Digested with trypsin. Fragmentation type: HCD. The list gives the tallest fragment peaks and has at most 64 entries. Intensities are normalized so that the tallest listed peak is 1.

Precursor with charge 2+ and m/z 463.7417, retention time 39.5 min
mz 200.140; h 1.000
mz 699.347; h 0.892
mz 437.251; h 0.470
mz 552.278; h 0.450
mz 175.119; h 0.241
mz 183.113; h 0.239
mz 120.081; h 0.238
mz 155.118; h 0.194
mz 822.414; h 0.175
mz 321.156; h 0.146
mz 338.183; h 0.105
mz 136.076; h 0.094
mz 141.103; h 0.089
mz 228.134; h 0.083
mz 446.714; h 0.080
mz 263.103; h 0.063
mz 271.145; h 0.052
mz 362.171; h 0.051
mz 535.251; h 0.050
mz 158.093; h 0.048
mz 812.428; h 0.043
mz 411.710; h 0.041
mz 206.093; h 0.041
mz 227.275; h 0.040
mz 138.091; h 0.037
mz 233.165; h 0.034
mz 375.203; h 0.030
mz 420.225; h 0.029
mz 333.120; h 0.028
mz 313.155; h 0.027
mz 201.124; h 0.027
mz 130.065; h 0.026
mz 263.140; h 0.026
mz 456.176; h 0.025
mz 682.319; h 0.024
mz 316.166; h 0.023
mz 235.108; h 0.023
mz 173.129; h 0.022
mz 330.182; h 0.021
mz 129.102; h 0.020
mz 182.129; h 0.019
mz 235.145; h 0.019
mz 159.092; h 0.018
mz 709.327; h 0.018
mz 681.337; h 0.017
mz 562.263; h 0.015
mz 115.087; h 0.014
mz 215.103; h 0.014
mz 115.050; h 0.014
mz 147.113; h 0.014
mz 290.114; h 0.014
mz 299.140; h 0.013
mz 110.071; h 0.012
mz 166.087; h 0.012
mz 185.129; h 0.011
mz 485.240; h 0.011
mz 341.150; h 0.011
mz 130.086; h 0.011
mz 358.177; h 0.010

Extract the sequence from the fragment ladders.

With m/z 463.7417 and charge 2+, the precursor has a neutral mass of 925.469 Da.

For the y series, read from the C-terminus and start from water plus a proton (19.018):
y1 175.119: +156.101 = R
y2 338.183: +163.064 = Y
y3 437.251: +99.068 = V
y4 552.278: +115.027 = D
y5 699.347: +147.069 = F
y6 812.428: +113.081 = L/I
From the final y ion to the full peptide (MH+): 114.05 = N

b series, reading in from the N-terminus, initial value a proton (1.007):
b2 228.134: +227.127 = possibly A + R, or L/I + N, or Q + V (order not shown)
b3 375.203: +147.069 = F

Match: NLFDVYR, calculated mass 925.466 Da. These steps cannot tell L from I.

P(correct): 99%
Peak identities:
mz,ion
120.081,imm(F)
136.076,imm(Y)
158.093,y1-NH3+
175.119,y1+
200.140,a2+
215.103,internal DV
228.134,b2+
235.108,internal FD-CO
235.145,internal VY-CO
263.103,internal FD
263.140,internal VY
321.156,y2-NH3+
338.183,y2+
358.177,b3-NH3+
362.171,internal FDV
375.203,b3+
420.225,y3-NH3+
437.251,y3+
535.251,y4-NH3+
552.278,y4+
681.337,y5-H2O+
682.319,y5-NH3+
699.347,y5+
812.428,y6+